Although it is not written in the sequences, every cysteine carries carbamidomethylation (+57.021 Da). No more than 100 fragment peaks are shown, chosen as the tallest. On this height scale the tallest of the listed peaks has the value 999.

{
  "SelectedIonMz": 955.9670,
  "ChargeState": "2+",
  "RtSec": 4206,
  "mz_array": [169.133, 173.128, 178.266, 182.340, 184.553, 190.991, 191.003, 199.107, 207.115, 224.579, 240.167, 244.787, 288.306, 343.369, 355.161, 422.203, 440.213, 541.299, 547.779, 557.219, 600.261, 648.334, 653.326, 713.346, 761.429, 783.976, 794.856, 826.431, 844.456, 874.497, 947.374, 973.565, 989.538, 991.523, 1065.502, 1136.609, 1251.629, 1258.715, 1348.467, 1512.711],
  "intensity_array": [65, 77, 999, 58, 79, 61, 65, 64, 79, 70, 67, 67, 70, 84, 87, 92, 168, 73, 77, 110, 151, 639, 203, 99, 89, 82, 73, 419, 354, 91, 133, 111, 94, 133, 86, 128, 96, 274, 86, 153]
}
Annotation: 173.128 = a2, 761.429 = y6, 989.538 = y8, 1136.609 = y9, 1251.629 = y10, 1512.711 = y12
Top candidate: SIPTCTDFEVTQFPLR
ID confidence: strong
Also possible: nothing close
PTMs: only the fixed ones; Calculated monoisotopic mass: 1909.9244 Da; Precursor error: -2.6 ppm; Explained intensity: 11%; Bond coverage: 5 of 15; Residues whose order the peaks leave open: S1-T4, C5-T6, E9-V10, T11-R16

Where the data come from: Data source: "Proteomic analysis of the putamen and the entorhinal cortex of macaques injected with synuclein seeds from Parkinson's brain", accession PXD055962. The sample: organism: Papio (baboon). Protease used: trypsin. MS/MS on Orbitrap Fusion Lumos, fragmentation by HCD.